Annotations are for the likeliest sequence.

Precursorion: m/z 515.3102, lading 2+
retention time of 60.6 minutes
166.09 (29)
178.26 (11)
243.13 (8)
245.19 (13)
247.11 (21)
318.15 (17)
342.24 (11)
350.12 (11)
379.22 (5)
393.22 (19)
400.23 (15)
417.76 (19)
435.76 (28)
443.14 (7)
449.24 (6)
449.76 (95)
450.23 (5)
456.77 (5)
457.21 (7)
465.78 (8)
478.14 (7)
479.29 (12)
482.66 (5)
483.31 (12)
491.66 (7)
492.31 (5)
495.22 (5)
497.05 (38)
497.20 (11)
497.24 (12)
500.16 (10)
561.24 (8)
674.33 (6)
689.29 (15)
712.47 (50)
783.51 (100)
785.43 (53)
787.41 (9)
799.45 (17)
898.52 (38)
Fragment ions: y2 = 245.19 | y6 = 712.47 | y7 = 783.51 | y8²⁺ = 465.78 | b2 = 247.11 | b3 = 318.15 | b7 = 785.43 | b7²⁺ = 393.22 | b8 = 898.52 | b8²⁺ = 449.76 | y8-H2O²⁺ = 456.77 | parent-CH4SO²⁺ = 483.31
Call: VM[+15.9949]APRTLLL [99%]
Mods: oxidation on M2
Elemental formula: C46H84N12O12S
Precursor error: +0.6 ppm
Matched intensity: 57%
Cleavages seen: 5 of 8
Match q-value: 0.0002
From protein: HLA class I histocompatibility antigen, A alpha chain (HLA-A, P04439)
Protein positions: 3-11
Measured neutral mass: 1028.606 Da

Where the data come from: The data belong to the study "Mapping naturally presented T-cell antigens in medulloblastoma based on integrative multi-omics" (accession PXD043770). Sample origin: Homo sapiens. The sample: material: brain tumor tissue; clinical group: medulloblastoma; extract: HLA class I immunoprecipitation (W6/32). Protease: none. Setup: Orbitrap Fusion Lumos, CID.